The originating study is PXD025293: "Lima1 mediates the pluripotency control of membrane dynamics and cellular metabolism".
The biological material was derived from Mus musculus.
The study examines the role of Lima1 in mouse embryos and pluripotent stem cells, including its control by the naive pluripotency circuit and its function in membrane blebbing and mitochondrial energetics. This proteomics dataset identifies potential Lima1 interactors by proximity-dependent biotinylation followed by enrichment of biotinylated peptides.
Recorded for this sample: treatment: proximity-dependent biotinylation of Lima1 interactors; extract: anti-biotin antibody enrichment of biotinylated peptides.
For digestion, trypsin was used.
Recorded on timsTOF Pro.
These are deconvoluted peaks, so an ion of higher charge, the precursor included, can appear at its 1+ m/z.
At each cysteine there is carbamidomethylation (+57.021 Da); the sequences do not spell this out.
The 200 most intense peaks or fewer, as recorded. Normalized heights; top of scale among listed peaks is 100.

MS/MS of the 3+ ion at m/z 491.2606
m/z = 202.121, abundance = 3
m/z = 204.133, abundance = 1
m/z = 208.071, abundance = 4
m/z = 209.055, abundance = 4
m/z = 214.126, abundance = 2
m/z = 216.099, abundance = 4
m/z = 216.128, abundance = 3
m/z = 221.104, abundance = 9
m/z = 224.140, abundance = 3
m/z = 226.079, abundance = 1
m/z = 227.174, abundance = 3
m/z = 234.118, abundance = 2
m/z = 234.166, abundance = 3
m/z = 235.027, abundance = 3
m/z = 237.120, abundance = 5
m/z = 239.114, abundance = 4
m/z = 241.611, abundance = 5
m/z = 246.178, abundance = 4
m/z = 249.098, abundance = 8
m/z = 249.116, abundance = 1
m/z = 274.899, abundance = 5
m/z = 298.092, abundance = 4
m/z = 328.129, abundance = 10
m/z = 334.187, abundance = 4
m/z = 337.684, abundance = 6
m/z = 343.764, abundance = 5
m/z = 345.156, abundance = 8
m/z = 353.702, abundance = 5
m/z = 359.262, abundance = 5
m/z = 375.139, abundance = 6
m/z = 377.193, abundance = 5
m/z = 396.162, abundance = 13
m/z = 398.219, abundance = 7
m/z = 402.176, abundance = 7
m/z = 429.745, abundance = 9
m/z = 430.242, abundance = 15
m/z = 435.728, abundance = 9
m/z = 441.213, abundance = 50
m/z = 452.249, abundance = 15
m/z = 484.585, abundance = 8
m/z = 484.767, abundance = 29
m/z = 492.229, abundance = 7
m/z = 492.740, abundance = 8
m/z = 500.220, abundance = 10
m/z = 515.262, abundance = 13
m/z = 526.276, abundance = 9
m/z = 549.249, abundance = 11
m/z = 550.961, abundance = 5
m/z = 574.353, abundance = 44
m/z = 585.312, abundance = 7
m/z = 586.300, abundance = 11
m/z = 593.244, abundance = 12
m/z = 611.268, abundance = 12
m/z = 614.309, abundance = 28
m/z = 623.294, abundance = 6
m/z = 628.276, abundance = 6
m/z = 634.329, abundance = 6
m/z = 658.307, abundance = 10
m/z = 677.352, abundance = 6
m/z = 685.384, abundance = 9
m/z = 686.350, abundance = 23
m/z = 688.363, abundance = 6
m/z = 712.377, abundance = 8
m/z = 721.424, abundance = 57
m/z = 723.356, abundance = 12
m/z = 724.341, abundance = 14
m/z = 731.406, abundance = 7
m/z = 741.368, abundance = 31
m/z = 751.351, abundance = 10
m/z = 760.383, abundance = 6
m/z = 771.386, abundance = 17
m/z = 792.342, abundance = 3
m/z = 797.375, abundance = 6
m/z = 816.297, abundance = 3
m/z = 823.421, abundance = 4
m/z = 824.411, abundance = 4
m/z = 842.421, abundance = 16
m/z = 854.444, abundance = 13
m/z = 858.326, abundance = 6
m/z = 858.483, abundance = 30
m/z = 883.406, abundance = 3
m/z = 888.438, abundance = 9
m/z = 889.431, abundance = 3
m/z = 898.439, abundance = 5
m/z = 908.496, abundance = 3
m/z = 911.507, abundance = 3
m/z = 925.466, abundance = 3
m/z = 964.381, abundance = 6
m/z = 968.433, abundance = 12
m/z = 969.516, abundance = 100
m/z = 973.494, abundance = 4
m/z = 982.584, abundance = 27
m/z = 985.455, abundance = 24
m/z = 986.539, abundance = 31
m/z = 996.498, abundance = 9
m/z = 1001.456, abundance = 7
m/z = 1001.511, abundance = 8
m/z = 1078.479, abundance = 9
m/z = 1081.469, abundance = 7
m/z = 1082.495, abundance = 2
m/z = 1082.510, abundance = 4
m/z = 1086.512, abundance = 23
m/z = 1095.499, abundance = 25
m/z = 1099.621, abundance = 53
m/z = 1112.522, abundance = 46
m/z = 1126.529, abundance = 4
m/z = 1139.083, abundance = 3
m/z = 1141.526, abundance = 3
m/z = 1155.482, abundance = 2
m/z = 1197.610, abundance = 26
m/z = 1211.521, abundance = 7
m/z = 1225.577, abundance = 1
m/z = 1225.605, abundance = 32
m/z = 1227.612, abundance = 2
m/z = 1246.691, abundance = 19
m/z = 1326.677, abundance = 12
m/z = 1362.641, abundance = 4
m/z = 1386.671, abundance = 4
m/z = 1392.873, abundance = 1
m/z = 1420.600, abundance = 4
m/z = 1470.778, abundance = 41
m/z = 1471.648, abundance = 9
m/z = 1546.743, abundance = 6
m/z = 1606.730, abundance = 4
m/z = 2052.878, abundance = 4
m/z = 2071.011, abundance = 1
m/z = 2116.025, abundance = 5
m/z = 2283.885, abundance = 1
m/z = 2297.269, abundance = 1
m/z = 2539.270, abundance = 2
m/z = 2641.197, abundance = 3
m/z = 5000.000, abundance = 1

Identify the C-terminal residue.
Lysine, symbol K.

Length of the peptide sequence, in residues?
Number of residues: 12.

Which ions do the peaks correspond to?
246.178: y2 +VK; 359.262: y3 +I; 574.353: y5 +SQ; 721.424: y6 +F; 858.483: y7 +H; 429.745: y7 2+; 986.539: y8 +Q; 1099.621: y9 +I; 1246.691: y10 +F; 226.079: b2 +[-17.0265]-QN; 751.351: b6; 985.455: b8 +FS; 969.516: y8-NH3; 484.767: y8-H2O 2+; 208.071: b2-H2O; 209.055: b2-NH3; 968.433: b8-NH3; 1095.499: b9-H2O; 345.156: a3; 723.356: a6; 500.220: internal-QHFS; 526.276: internal-FIQH

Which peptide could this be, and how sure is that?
{"[-17.0265]-QNFIQHFSQIVK": 0.99}